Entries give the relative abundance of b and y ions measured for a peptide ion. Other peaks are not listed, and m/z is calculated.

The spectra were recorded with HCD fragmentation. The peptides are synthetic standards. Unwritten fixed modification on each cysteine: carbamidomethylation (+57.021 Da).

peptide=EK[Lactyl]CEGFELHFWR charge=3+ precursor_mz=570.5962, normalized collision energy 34
175.119	65	y1+
323.166	39	y4++
330.166	17	b2+
361.198	36	y2+
379.708	23	y5++
444.230	6	y6++
508.267	96	y3+
517.764	14	y7++
546.275	34	y8++
610.796	13	y9++
645.326	100	y4+
758.410	57	y5+
887.452	52	y6+
1034.521	22	y7+
1091.542	64	y8+
1220.585	11	y9+

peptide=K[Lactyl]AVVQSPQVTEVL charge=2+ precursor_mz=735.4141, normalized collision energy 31
132.102	24	y1+
231.170	73	y2+
272.160	76	b2+
360.213	4	y3+
371.229	100	b3+
391.724	8	b7++
455.753	38	b8++
461.261	6	y4+
470.297	58	b4+
505.287	16	b9++
555.811	14	b10++
598.356	48	b5+
620.333	10	b11++
669.867	8	b12++
685.388	63	b6+
688.388	10	y6+
782.441	7	b7+
785.440	11	y7+
872.472	2	y8+
910.499	69	b8+
1009.568	14	b9+
1110.615	4	b10+
1239.658	11	b11+
1338.726	1	b12+

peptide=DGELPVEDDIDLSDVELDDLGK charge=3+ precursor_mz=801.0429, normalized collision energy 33
147.113	11	y1+
173.056	23	b2+
204.134	24	y2+
274.140	1	y5++
302.098	100	b3+
317.218	23	y3+
415.182	20	b4+
432.245	24	y4+
502.251	1	y9++
512.235	5	b5+
547.272	31	y5+
611.304	8	b6+
660.356	45	y6+
740.346	9	b7+
789.399	67	y7+
855.373	2	b8+
888.467	32	y8+
970.400	9	b9+
993.973	2	y18++
1003.494	32	y9+
1083.484	7	b10+
1090.526	51	y10+
1198.511	18	b11+
1203.610	12	y11+
1311.595	2	b12+
1318.637	17	y12+
1431.721	2	y13+
1513.654	3	b14+
1546.748	2	y14+
1661.775	3	y15+

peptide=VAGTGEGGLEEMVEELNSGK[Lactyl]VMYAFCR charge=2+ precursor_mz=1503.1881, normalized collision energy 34
171.113	24	b2+
175.119	100	y1+
228.134	38	b3+
329.182	43	b4+
386.203	20	b5+
515.246	43	b6+
742.373	19	b9+
871.416	31	b10+
1000.458	39	b11+
1131.499	23	b12+
1203.565	55	y9+
1416.132	22	b26++

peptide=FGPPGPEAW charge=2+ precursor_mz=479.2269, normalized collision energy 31
205.097	100	y1+
276.134	22	y2+
302.150	7	b3+
399.203	17	b4+
456.224	21	b5+
502.230	7	y4+
553.277	1	b6+
559.251	16	y5+
656.304	8	y6+
682.320	24	b7+
753.357	35	y7+

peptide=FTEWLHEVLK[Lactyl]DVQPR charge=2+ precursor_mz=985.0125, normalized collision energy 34
175.119	100	y1+
249.123	16	b2+
272.172	38	y2+
400.230	70	y3+
499.299	42	y4+
614.326	15	y5+
1026.594	33	y8+
1155.637	55	y9+
1292.696	49	y10+

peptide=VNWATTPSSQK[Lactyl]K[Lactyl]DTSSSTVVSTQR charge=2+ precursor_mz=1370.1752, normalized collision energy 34
175.119	21	y1+
214.119	34	b2+
303.178	16	y2+
400.198	46	b3+
404.225	32	y3+
471.235	16	b4+
491.257	100	y4+
590.326	68	y5+
689.394	18	y6+
964.506	38	y9+
1034.014	13	y18++
1051.538	39	y10+
1152.585	60	y11+
1267.612	61	y12+
1467.729	46	y13+
1667.845	26	y14+

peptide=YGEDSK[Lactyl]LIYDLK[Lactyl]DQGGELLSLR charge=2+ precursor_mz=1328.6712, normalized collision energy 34
175.119	79	y1+
288.203	13	y2+
375.235	31	y3+
465.162	19	b4+
488.319	16	y4+
601.403	18	y5+
730.446	14	y6+
844.489	30	y8+
865.394	20	b7+
972.547	57	y9+
1087.574	53	y10+
1287.690	38	y11+
1400.774	50	y12+
1515.801	60	y13+
1678.865	100	y14+
1791.949	37	y15+
1905.033	23	y16+

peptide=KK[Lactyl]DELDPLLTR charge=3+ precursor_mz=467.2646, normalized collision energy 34
175.119	67	y1+
276.167	18	y2+
300.197	40	y5++
329.218	18	b2+
389.251	87	y3+
401.203	9	b6++
444.245	9	b3+
502.335	62	y4+
573.288	29	b4+
599.388	100	y5+
686.372	14	b5+
714.414	8	y6+
801.399	22	b6+

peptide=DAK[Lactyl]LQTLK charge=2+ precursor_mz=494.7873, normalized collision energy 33
147.113	71	y1+
187.071	24	b2+
260.197	22	y2+
361.245	33	y3+
387.187	63	b3+
401.755	19	y6++
437.274	3	y7++
489.303	30	y4+
500.271	6	b4+
602.387	100	y5+
729.378	16	b6+
802.503	60	y6+

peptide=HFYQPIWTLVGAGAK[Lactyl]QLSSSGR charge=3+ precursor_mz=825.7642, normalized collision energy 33
136.073	13	imm Y
175.119	19	y1+
232.140	9	y2+
285.135	11	b2+
288.632	3	b4++
319.172	12	y3+
337.158	9	b5++
393.700	14	b6++
406.204	22	y4+
448.198	6	b3+
467.751	5	y8++
486.740	13	b7++
493.237	44	y5+
537.264	12	b8++
576.257	38	b4+
593.806	3	b9++
595.810	3	y12++
606.321	27	y6+
643.340	3	b10++
671.851	3	b11++
673.309	3	b5+
734.379	37	y7+
786.393	44	b6+
934.495	32	y8+
935.486	13	b16++
972.473	12	b7+
1005.532	19	y9+
1062.554	66	y10+
1073.520	25	b8+
1133.591	27	y11+
1169.613	7	y21++
1186.604	18	b9+
1190.612	100	y12+
1285.673	9	b10+
1289.681	29	y13+
1342.694	4	b11+
1402.765	7	y14+
1413.731	5	b12+
1503.812	3	y15+
1541.790	4	b14+

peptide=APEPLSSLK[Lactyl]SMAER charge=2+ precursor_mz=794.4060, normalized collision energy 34
169.097	29	b2+
175.119	28	y1+
298.140	17	b3+
375.199	5	y3+
395.193	3	b4+
506.239	6	y4+
508.277	5	b5+
593.271	23	y5+
645.840	30	y11++
793.387	23	y6+
906.471	16	y7+
993.503	31	y8+
1080.535	66	y9+
1193.620	18	y10+
1290.672	100	y11+
1419.715	28	y12+

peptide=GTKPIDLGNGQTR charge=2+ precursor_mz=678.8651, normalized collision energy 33
159.076	2	b2+
175.119	5	y1+
287.171	2	b3+
384.224	3	b4+
461.247	1	y4+
535.783	8	y10++
575.290	3	y5+
599.831	9	y11++
632.311	13	y6+
745.395	19	y7+
860.422	19	y8+
973.506	10	y9+
1070.559	100	y10+
1198.654	2	y11+

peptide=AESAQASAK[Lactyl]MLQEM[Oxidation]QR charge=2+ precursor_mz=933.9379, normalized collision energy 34
175.119	66	y1+
201.087	27	b2+
288.119	24	b3+
303.178	6	y2+
359.156	7	b4+
450.213	11	y3+
487.215	6	b5+
558.252	6	b6+
576.281	23	y8++
579.255	19	y4+
707.314	30	y5+
820.398	26	y6+
951.439	33	y7+
1151.555	25	y8+
1160.562	100	b11+
1222.592	13	y9+
1309.624	30	y10+
1380.661	26	y11+